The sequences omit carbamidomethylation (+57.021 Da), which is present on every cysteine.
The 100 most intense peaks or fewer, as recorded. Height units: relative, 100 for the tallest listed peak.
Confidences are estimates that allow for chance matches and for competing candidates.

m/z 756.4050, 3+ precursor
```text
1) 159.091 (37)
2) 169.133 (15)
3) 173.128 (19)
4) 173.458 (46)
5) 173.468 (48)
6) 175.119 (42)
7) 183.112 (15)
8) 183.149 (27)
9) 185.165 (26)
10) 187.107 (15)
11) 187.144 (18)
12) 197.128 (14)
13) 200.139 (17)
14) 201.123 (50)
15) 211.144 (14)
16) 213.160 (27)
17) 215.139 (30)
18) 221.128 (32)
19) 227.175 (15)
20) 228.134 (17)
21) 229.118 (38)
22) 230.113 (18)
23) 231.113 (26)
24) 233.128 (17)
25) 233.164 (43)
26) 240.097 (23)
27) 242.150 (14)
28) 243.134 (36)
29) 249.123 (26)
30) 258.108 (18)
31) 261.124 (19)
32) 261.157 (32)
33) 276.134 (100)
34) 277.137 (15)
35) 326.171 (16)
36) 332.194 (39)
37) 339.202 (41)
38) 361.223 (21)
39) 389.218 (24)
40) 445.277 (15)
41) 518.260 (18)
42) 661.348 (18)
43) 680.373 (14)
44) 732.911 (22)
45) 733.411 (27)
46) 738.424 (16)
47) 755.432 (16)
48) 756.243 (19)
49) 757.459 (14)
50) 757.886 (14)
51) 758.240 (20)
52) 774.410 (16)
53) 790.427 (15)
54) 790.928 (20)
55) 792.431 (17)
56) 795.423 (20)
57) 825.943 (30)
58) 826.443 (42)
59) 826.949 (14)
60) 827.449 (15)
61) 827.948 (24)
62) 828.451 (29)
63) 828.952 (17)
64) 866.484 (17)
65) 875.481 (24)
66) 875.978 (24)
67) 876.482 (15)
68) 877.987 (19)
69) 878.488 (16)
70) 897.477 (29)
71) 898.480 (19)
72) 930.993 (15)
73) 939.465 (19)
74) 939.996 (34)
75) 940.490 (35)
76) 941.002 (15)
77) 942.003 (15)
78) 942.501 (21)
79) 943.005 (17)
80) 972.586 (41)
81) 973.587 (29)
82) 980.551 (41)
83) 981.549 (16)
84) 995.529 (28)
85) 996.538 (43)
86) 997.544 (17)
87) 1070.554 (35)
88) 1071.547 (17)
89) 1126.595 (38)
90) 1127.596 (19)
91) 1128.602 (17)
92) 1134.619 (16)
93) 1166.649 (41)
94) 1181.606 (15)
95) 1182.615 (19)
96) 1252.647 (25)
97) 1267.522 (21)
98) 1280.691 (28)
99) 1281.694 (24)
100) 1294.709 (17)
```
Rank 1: GAFIEVADGIQGLVHVSEIANK - confident
Modifications: none
Elemental formula: C101H163N27O32
Theoretical neutral mass: 2266.1957 Da
Precursor mass error: -1.1 ppm
Cleavages seen: 14 of 21
Observed mass: 2266.193 Da
Termini: one end was not made by the enzyme
Residues whose order the peaks leave open: G1-F3, G9-I10, G12-L13, H15-V16, S17-E18, N21-K22
Peak annotations:
261.16,y2
332.19,y3
445.28,y4
661.35,y6
897.48,y8
996.54,y9
1166.65,y11
1294.71,y12
732.91,y14(2+)
790.43,y15(2+)
825.94,y16(2+)
875.48,y17(2+)
940.00,y18(2+)
276.13,b3
389.22,b4
518.26,b5
930.99,y18-H2O(2+)
795.42,b16-NH3(2+)
361.22,a4
277.14,b3 isotope
733.41,y14(2+) isotope
790.93,y15(2+) isotope
826.44,y16(2+) isotope
826.95,y16(2+) 2nd isotope
827.45,y16(2+) 3rd isotope
875.98,y17(2+) isotope
876.48,y17(2+) 2nd isotope
898.48,y8 isotope
940.49,y18(2+) isotope
997.54,y9 isotope

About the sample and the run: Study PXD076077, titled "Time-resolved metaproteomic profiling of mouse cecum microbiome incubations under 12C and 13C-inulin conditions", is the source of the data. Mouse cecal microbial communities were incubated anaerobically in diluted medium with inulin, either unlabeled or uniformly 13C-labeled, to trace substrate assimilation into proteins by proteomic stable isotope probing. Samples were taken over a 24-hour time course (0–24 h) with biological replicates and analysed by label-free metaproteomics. Protease: trypsin. Precursors were fragmented using HCD; instrument: Orbitrap Fusion.